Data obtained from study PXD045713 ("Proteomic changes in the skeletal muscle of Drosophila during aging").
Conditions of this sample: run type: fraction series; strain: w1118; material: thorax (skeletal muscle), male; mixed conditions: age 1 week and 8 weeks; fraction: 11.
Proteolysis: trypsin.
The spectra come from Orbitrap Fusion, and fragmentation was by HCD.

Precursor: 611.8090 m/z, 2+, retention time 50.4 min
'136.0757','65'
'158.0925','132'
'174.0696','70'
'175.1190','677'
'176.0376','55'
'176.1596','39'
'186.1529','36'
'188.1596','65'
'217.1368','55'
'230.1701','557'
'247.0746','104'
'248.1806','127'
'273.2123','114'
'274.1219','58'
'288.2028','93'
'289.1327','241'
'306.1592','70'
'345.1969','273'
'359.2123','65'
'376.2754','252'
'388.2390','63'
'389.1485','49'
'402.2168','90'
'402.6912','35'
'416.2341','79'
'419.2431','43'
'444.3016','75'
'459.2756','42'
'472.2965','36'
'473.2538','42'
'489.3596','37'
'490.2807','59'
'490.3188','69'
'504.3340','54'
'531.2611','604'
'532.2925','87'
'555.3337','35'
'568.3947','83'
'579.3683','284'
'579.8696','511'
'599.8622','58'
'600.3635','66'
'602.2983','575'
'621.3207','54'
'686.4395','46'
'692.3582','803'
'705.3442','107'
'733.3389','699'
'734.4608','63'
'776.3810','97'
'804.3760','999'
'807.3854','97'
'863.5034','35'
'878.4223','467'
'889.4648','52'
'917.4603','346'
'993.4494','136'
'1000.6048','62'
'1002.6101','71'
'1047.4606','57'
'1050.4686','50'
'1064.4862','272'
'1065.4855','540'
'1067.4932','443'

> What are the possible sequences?
[TMT6plex]-DADAMALMR
Confidence in the match: 99%

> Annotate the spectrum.
175.12 -> y1, 306.16 -> y2, 419.24 -> y3, 490.28 -> y4, 621.32 -> y5, 692.36 -> y6, 807.39 -> y7, 878.42 -> y8, 345.20 -> b1, 416.23 -> b2, 531.26 -> b3, 602.30 -> b4, 733.34 -> b5, 804.38 -> b6, 917.46 -> b7, 158.09 -> y1-17, 289.13 -> y2-17, 402.22 -> y3-17, 473.25 -> y4-17, 388.24 -> a2, 705.34 -> a5, 776.38 -> a6, 889.46 -> a7, 274.12 -> AMA internal, 389.15 -> ADAM internal, 230.17 -> cleaved tag

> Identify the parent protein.
LD05247p (Dmel\CG8839, Q7K2E1), residues 153 to 161.

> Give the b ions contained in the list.
b1, b2, b3, b4, b5, b6 and b7.

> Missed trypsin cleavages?
Zero.

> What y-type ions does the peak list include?
y1, y2, y3, y4, y5, y6, y7 and y8.